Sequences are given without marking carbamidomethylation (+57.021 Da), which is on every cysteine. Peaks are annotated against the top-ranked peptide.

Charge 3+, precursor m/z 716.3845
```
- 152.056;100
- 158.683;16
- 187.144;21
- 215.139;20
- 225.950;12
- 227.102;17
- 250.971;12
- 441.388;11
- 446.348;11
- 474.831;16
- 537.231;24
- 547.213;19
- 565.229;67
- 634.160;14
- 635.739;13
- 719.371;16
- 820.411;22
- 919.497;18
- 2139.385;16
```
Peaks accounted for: y6 (719.371), y7 +T (820.411), y8 +V (919.497), b2 +TI (215.139), a2 (187.144)
Proposed sequence: TIAQNLTFPEIVTPFNVDK [low]
Observed mass: 2146.132 Da

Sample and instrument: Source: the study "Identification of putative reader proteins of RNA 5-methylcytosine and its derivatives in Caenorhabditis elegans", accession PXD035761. The biological source of the sample is Caenorhabditis elegans. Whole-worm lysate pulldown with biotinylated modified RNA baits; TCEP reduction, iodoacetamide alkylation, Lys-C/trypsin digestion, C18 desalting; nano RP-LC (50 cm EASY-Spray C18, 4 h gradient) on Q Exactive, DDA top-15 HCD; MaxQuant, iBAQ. Peptides were generated by digestion with trypsin. The experiment used Q Exactive as its mass spectrometer. Multiply charged fragments may be listed at their singly charged m/z, since the data were charge-deconvoluted.